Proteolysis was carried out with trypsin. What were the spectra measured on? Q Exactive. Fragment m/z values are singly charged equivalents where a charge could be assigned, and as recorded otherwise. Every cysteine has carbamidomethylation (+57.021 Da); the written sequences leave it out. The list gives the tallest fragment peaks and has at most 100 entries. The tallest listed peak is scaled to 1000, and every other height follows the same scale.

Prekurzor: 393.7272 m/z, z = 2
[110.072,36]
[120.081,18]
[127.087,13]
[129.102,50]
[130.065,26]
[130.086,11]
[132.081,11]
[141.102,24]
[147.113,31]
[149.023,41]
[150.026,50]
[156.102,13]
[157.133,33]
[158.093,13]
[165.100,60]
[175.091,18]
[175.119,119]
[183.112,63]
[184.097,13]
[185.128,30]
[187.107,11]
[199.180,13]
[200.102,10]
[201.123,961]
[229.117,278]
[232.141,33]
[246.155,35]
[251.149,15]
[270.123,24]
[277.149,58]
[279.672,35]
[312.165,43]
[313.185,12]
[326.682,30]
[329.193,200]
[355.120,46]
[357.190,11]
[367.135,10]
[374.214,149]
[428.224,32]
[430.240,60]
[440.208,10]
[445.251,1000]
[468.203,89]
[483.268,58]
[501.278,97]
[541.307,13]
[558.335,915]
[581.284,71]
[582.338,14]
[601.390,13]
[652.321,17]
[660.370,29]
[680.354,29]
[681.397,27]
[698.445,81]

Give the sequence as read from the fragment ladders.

With m/z 393.7272 and charge 2+, the precursor has a neutral mass of 785.440 Da.

y series, read from the C-terminus, beginning at water plus a proton (19.018):
y1 175.119: +156.101 = R
y2 246.155: +71.036 = A
y3 374.214: +128.059 = Q
y4 445.251: +71.037 = A
y5 558.335: +113.084 = L/I
From the final y ion to the full peptide (MH+): 228.11 = a gap, perhaps D + L/I, or E + V, or M + P

So far the sequence reads <228.11>LAQAR, with masses in place of the unread parts. Mass does not tell L from I, so L stands for either.

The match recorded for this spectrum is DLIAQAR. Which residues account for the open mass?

Gap 228.11 -> DL (228.111)
Its calculated mass is 785.440 Da, and the precursor gives 785.440.

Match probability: 85%
Runners-up: DLLAQAR (confidence 15%)
Fragment annotation (best match): 157.133: int(IA-28); 158.093: y(1)-17; 175.119: y(1); 185.128: int(IA); 200.102: int(AQ); 201.123: a(2); 229.117: b(2); 246.155: y(2); 279.672: y(5)^2; 313.185: int(IAQ); 357.190: y(3)-17; 374.214: y(3); 428.224: y(4)-17; 445.251: y(4); 558.335: y(5)